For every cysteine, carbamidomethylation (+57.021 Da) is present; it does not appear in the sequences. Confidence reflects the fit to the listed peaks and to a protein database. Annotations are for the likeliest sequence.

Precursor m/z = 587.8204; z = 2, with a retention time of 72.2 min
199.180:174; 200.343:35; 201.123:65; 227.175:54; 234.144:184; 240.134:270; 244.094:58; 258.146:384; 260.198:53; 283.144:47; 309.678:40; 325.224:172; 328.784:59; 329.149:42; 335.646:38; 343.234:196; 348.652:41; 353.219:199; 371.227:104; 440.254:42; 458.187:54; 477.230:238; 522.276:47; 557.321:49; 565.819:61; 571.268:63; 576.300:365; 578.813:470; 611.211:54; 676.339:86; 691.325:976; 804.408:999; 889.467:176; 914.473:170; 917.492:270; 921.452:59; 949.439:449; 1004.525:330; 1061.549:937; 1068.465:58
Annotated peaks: 234.144 = y2 | 477.230 = y4 | 576.300 = y5 | 691.325 = y6 | 804.408 = y7 | 917.492 = y8 | 1004.525 = y9 | 1061.549 = y10 | 258.146 = b3 | 371.227 = b4 | 522.276 = y10-H2O++ | 240.134 = b3-H2O | 353.219 = b4-H2O | 343.234 = a4 | 578.813 = prec-H2O++ | 199.180 = internal LI-CO | 201.123 = internal SL | 227.175 = internal LI | 244.094 = internal NQ[+0.9840] | 458.187 = internal DVNQ[+0.9840]
Top hit: IGSLIDVNQ[+0.9840]SK, low / IGSLIDVN[+0.9840]QSK, low
Observed mass: 1173.626 Da

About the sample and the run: Organism: Homo sapiens. The sample: run type: fraction series; material: cell lysate tryptic digest; method: 2D SCX-RP UHPLC-MS/MS, long gradients; fraction: SCX 20 mM salt step. Proteolysis was carried out with trypsin. Fragment ions were generated by HCD.